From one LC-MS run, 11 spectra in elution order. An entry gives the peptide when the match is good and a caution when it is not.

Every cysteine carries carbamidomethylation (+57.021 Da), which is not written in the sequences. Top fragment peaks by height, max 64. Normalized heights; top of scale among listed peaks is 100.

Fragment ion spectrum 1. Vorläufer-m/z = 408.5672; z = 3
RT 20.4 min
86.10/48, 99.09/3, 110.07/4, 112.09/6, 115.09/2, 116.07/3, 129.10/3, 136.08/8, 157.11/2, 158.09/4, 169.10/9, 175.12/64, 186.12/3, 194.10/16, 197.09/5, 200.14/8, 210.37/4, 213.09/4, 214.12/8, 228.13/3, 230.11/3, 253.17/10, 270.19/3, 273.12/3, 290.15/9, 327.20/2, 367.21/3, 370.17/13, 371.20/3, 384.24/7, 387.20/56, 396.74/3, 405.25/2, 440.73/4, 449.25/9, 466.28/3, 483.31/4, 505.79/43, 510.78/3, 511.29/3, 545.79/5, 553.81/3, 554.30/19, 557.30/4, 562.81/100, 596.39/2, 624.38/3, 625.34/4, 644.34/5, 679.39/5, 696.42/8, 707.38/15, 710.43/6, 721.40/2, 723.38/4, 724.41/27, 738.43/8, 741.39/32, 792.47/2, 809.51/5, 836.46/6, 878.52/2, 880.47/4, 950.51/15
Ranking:
- VNLRPSGIPDR - likely, 75%
What each peak is: 86.10 imm(L/I), 112.09 imm(R-NH3), 157.11 y_1-H2O, 158.09 y_1-NH3, 175.12 y_1, 186.12 a_2, 194.10 y_3^2+, 197.09 b_2-NH3, 200.14 int. NL-CO, 213.09 int. PD, 214.12 b_2, 228.13 int. NL, 270.19 int. LR, 273.12 y_2-NH3, 290.15 y_2, 327.20 b_3, 370.17 y_3-NH3, 384.24 int. NLR, 387.20 y_3, 440.73 y_8-NH3^2+, 449.25 y_8^2+, 466.28 b_4-NH3, 483.31 b_4, 505.79 y_9^2+, 553.81 y_10-H2O^2+, 554.30 y_10-NH3^2+, 557.30 y_5, 562.81 y_10^2+, 644.34 y_6, 696.42 a_7, 707.38 b_7-NH3, 723.38 y_7-H2O, 724.41 b_7, 741.39 y_7, 880.47 y_8-NH3

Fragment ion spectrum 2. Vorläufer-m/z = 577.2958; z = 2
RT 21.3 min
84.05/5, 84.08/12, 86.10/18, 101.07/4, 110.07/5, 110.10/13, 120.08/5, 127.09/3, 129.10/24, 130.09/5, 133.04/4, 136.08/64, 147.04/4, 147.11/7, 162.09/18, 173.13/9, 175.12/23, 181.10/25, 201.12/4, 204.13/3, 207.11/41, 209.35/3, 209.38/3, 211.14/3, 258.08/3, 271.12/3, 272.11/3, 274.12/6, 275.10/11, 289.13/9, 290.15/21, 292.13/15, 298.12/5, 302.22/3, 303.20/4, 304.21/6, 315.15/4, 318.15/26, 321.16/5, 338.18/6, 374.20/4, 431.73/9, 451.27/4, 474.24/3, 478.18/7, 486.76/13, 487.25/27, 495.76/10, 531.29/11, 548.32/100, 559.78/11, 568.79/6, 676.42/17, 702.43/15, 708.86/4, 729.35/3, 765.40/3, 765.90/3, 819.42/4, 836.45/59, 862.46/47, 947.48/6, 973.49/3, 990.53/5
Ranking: unassigned

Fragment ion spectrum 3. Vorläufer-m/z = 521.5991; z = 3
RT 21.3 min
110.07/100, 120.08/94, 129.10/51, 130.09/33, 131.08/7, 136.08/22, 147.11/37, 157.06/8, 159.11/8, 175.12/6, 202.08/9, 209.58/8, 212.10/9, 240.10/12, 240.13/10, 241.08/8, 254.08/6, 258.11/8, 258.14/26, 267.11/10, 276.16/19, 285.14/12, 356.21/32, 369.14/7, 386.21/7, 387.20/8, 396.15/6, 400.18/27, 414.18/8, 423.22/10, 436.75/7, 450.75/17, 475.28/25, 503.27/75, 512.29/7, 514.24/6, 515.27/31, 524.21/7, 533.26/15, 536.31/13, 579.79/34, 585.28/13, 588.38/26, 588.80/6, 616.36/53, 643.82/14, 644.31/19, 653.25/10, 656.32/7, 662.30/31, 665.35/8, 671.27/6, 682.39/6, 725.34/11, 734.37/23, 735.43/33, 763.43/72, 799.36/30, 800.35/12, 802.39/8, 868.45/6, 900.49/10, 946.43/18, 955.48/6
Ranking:
- RAQFIFHEEQEK via the M+1 peak - near certain, 99%
What each peak is: 110.07 imm(H), 120.08 imm(F), 129.10 y_1-H2O, 130.09 y_1-NH3, 147.11 y_1, 240.10 int. EQ-H2O, 258.11 int. EQ, 258.14 y_2-H2O, 267.11 int. HE, 276.16 y_2, 285.14 int. FH, 356.21 b_3, 386.21 y_3-H2O, 396.15 int. HEE, 400.18 y_6^2+, 414.18 int. FHE, 450.75 b_7^2+, 475.28 a_4, 503.27 b_4, 515.27 b_8^2+, 524.21 int. HEEQ, 533.26 y_4, 579.79 b_9^2+, 616.36 b_5, 643.82 b_10^2+, 662.30 y_5, 735.43 a_6, 763.43 b_6, 799.36 y_6, 900.49 b_7, 946.43 y_7

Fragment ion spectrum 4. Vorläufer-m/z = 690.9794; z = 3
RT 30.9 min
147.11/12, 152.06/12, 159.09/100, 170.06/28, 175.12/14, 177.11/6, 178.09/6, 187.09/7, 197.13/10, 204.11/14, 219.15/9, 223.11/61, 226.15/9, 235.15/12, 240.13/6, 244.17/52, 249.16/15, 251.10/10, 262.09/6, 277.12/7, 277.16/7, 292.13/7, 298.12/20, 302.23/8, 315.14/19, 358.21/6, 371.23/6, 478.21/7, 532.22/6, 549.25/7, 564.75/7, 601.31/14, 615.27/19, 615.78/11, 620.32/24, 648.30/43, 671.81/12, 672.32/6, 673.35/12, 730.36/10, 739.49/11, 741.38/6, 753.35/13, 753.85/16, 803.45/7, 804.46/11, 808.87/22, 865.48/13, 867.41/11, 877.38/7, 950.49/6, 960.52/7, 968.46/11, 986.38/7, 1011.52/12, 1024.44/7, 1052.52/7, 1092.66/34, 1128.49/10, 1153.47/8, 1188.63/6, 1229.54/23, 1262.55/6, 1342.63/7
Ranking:
- SYWQYITCTHEGWNPK via the M+1 peak - near certain, 99%
What each peak is: 147.11 y_1, 159.09 imm(W), 223.11 a_2, 226.15 y_2-H2O, 244.17 y_2, 249.16 int. YI-CO, 251.10 b_2, 262.09 int. TC, 277.16 int. YI, 292.13 int. QY, 315.14 int. WQ, 358.21 y_3, 478.21 int. YWQ, 564.75 y_9^2+, 601.31 y_5, 615.27 y_10^2+, 671.81 y_11^2+, 730.36 y_6, 753.35 y_12^2+, 753.85 y_12^2+ M+1, 808.87 y_13-NH3^2+, 867.41 y_7, 968.46 y_8, 1128.49 y_9, 1229.54 y_10, 1342.63 y_11

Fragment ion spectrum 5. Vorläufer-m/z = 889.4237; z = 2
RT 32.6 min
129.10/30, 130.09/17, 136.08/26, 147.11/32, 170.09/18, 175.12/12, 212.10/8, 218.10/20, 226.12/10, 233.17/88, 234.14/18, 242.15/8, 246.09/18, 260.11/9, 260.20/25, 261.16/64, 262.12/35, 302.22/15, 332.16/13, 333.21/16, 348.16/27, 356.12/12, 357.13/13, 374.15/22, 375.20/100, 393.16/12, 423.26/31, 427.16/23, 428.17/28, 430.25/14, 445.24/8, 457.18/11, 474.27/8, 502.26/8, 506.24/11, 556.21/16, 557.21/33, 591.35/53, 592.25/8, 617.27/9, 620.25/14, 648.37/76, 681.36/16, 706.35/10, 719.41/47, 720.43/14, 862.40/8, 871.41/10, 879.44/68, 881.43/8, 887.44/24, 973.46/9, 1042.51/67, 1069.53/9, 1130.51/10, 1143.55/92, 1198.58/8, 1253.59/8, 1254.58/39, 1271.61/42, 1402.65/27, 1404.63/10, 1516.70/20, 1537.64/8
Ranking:
- LFNMQTYCAGPAYLK via the M+1 peak - very likely, 90%
What each peak is: 129.10 y_1-H2O, 130.09 y_1-NH3, 136.08 imm(Y), 147.11 y_1, 218.10 int. NM-CO, 226.12 int. AGP, 233.17 a_2, 246.09 int. NM, 260.11 int. MQ, 260.20 y_2, 261.16 b_2, 262.12 int. FN, 332.16 int. PAY, 374.15 int. NMQ, 375.20 b_3, 393.16 int. FNM, 423.26 y_3, 445.24 int. PAYL, 506.24 b_4, 591.35 y_5, 617.27 b_5-NH3, 648.37 y_6, 719.41 y_7, 879.44 y_8, 1042.51 y_9, 1143.55 y_10, 1253.59 y_11-H2O, 1254.58 y_11-NH3, 1271.61 y_11, 1402.65 y_12, 1516.70 y_13

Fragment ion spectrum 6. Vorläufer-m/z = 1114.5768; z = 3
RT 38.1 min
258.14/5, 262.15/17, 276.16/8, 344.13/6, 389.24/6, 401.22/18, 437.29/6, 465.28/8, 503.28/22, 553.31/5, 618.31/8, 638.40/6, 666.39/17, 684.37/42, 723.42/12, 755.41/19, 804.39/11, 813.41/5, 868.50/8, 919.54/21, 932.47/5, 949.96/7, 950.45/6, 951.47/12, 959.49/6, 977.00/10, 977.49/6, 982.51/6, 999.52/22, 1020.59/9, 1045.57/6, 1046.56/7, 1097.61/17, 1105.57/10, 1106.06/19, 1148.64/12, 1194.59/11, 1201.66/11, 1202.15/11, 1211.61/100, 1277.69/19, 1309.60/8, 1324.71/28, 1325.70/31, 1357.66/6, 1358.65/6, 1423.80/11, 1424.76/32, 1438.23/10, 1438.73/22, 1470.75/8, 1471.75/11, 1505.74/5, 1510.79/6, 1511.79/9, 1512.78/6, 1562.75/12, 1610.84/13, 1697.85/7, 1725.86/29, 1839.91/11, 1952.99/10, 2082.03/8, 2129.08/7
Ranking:
- GPLNSPRPYPDYLTAGESVLPDMLAPSVPER via the M+3 peak - very likely, 90%
What each peak is: 344.13 int. PDM, 401.22 y_3, 684.37 y_6, 755.41 y_7, 813.41 b_15-NH3^2+, 868.50 y_8, 949.96 b_18-NH3^2+, 982.51 b_9, 999.52 y_9, 1194.59 b_11, 1211.61 y_11, 1324.71 y_12, 1325.70 y_12 M+1, 1357.66 b_12, 1470.75 b_13, 1471.75 b_13 M+1, 1510.79 y_14, 1511.79 y_14 M+1

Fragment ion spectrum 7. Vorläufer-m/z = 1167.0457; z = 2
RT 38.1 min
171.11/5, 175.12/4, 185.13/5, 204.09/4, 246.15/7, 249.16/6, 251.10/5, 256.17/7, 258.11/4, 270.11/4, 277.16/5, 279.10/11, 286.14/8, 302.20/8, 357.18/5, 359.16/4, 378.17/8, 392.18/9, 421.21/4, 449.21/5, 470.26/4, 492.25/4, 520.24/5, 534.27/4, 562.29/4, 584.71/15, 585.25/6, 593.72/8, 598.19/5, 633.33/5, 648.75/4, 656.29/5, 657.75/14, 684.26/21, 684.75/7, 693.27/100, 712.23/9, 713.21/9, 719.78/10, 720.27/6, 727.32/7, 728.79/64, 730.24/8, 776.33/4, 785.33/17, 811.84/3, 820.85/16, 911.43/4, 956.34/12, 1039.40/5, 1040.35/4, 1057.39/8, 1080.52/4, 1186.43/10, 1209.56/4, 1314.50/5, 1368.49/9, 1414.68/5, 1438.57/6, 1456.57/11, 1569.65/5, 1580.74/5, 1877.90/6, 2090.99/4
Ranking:
- NQPDPTVEEIENAFQGNLCR via the M+2 peak - toss-up, 45%
- WRM[+15.9949]SADAGGAEVLMLSFCSAR via the M+2 peak - long shot, 15%
The fragments do not clearly separate these candidates.
What each peak is (top candidate): 175.12 y_1, 562.29 y_4

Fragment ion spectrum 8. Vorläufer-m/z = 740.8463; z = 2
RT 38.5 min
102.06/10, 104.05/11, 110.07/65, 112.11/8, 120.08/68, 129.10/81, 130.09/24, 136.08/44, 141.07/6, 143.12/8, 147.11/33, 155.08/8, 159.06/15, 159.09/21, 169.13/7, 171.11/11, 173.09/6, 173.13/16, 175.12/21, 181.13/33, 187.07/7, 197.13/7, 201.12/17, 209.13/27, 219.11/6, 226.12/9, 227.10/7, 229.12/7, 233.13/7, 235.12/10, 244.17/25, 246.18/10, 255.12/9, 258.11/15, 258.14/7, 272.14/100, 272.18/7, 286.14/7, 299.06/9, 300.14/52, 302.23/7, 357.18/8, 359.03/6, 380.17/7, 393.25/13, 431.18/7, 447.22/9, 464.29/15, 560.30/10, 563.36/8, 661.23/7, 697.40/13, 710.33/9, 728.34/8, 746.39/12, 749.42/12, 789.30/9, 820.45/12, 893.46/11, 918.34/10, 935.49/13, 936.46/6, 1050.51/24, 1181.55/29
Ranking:
- [+26.0157]-CLMDDAGEVAFVK - very likely, 85%
Error: +2.9 ppm
What each peak is: 102.06 imm(E), 104.05 imm(M), 120.08 imm(F), 129.10 y_1-H2O, 130.09 y_1-NH3, 143.12 int. VA-CO, 147.11 y_1, 159.06 a_1, 171.11 int. VA, 187.07 int. DA, 201.12 int. EV-CO, 219.11 int. AF, 229.12 int. EV, 246.18 y_2, 258.11 int. AGE, 272.14 a_2, 286.14 int. GEV, 300.14 b_2, 357.18 int. AGEV, 393.25 y_3, 431.18 b_3, 464.29 y_4, 563.36 y_5, 661.23 b_5, 749.42 y_7, 820.45 y_8, 918.34 b_8, 935.49 y_9, 1050.51 y_10, 1181.55 y_11

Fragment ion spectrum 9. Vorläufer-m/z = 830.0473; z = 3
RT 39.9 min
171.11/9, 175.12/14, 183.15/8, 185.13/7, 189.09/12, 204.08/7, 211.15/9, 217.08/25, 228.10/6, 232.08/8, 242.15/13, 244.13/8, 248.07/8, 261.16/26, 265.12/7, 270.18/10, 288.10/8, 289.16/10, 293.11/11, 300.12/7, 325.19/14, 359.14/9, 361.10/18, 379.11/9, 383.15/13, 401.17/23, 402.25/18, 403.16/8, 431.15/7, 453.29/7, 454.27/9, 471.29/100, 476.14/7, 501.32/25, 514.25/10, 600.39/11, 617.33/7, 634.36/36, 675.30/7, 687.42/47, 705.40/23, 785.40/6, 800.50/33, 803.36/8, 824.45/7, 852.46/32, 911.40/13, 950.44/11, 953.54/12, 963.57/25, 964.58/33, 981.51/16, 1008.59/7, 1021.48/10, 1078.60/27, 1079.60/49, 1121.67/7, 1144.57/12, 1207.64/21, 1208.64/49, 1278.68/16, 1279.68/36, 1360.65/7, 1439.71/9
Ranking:
- SETTIEN[+0.9840]GFFSEYEFAYPLNK via the M+1 peak - very likely, 90%
What each peak is: 189.09 a_2, 217.08 b_2, 244.13 y_2-NH3, 261.16 y_2, 300.12 b_3-H2O, 325.19 int. PLN, 401.17 b_4-H2O, 453.29 y_4-H2O, 454.27 y_4-NH3, 471.29 y_4, 514.25 b_5-H2O, 617.33 y_5-NH3, 634.36 y_5, 705.40 y_6, 852.46 y_7, 981.51 y_8, 1144.57 y_9, 1360.65 y_11

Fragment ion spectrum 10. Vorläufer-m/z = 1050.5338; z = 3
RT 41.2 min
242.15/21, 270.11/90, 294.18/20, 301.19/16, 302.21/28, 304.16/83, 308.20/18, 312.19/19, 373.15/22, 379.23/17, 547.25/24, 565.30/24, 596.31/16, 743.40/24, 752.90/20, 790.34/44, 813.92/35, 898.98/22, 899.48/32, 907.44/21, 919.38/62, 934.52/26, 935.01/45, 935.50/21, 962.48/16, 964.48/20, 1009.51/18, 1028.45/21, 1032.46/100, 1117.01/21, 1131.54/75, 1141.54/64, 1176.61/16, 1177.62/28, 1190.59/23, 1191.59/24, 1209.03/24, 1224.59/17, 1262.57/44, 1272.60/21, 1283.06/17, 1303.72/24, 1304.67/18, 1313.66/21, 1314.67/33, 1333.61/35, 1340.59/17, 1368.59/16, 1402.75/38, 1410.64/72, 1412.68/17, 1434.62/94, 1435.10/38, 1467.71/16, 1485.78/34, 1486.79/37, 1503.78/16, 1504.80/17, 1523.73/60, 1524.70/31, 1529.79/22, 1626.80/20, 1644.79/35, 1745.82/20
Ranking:
- TILQ[+0.9840]MSLEHHIVTPLTAMVIENEAGDER via the M+1 peak - likely, 75%
- TILQMSLEHHIVTPLTAMVIENEAGDER via the M+2 peak - long shot, 10%
A deamidated peptide is hard to tell from a heavier isotope of the unmodified one.
What each peak is (top candidate): 294.18 int. TPL-H2O, 304.16 y_2, 312.19 int. TPL, 547.25 y_5, 596.31 b_10^2+, 752.90 b_13^2+, 790.34 y_7, 899.48 b_16-H2O^2+, 919.38 y_8, 935.01 b_17-H2O^2+, 935.50 b_17-NH3^2+, 1009.51 b_18^2+, 1032.46 y_9, 1131.54 y_10, 1191.59 b_10, 1262.57 y_11, 1272.60 y_23-NH3^2+, 1304.67 b_11, 1333.61 y_12, 1467.71 y_26^2+, 1486.79 b_13-H2O, 1504.80 b_13, 1626.80 y_15-H2O, 1644.79 y_15, 1745.82 y_16

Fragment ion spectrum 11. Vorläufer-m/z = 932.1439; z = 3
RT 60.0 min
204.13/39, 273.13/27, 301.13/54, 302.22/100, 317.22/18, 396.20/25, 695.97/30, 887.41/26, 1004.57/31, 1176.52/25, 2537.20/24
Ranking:
- HYLMWGVSSDLWGEKPNISYIIGK via the M+1 peak - very likely, 90%
What each peak is: 204.13 y_2, 273.13 b_4^2+, 301.13 b_2, 317.22 y_3, 396.20 b_3-H2O, 887.41 b_7, 1004.57 y_9, 1176.52 b_10

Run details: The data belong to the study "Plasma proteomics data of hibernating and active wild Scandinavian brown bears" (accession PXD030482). The sample was prepared from Ursus arctos arctos. The proteins underwent trypsin digestion. Instrument: Q Exactive HF, HCD.